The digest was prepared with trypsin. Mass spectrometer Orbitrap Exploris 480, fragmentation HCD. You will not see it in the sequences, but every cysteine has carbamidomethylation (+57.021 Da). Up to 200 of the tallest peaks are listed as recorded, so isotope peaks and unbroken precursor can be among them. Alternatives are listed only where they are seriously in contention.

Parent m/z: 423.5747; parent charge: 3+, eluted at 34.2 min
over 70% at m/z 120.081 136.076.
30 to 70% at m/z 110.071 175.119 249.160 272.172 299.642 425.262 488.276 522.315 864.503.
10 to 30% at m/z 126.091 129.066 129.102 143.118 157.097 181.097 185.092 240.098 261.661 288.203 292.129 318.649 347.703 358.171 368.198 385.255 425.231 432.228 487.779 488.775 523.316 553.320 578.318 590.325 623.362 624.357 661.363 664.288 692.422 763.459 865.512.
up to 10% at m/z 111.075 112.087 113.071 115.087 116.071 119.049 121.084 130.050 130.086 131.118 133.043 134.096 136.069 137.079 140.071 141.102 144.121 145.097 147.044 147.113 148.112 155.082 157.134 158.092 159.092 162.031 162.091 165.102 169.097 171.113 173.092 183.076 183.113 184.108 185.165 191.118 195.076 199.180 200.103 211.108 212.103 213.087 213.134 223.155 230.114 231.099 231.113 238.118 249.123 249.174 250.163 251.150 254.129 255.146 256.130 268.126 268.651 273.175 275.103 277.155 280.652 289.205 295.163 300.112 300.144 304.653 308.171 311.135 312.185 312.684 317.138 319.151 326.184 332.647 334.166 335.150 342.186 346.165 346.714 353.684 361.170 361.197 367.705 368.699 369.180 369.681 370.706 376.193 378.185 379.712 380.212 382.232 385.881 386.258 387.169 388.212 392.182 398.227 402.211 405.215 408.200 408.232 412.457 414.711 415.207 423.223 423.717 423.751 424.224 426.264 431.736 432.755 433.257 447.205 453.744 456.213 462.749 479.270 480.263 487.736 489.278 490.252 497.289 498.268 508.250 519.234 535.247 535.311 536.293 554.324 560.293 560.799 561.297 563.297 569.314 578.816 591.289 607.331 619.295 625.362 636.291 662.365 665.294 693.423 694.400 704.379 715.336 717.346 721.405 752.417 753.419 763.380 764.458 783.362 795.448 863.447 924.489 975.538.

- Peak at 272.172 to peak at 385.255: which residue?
  The two peaks differ by 113.083; this matches leucine or isoleucine (L/I), residue mass 113.084.

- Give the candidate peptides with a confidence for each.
  IYQTAK[Acetyl]HLPR - 90%

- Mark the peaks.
  110.071 [immonium H], 111.075 [immonium H 13C], 112.087 [immonium R-NH3], 126.091 [immonium K(ac)-NH3], 136.076 [immonium Y], 137.079 [immonium Y 13C], 143.118 [immonium K(ac)], 144.121 [immonium K(ac) 13C], 145.097 [internal TA-CO], 155.082 [internal TA-H2O], 158.092 [y_1-NH3], 173.092 [internal TA], 175.119 [y_1], 212.103 [internal QT-H2O], 223.155 [internal HL-CO], 230.114 [internal QT], 249.160 [a_2], 250.163 [a_2 13C], 251.150 [internal HL], 255.146 [y_2-NH3], 261.661 [y_4++], 272.172 [y_2], 273.175 [y_2 13C], 277.155 [b_2], 292.129 [internal YQ], 308.171 [internal K[Acetyl]H], 346.714 [y_5++], 382.232 [y_6++], 385.255 [y_3], 385.881 [y_9+++], 386.258 [y_3 13C], 405.215 [b_3], 432.755 [y_7++], 433.257 [y_7++ 13C], 487.779 [y_8-H2O++], 488.276 [y_8-NH3++], 488.775 [y_8-NH3++ 13C], 489.278 [y_8-NH3++ 13C2], 522.315 [y_4], 523.316 [y_4 13C], 569.314 [y_9-H2O++], 578.318 [y_9++], 578.816 [y_9++ 13C], 692.422 [y_5], 693.423 [y_5 13C], 763.459 [y_6], 764.458 [y_6 13C], 864.503 [y_7], 865.512 [y_7 13C], 975.538 [y_8-NH3]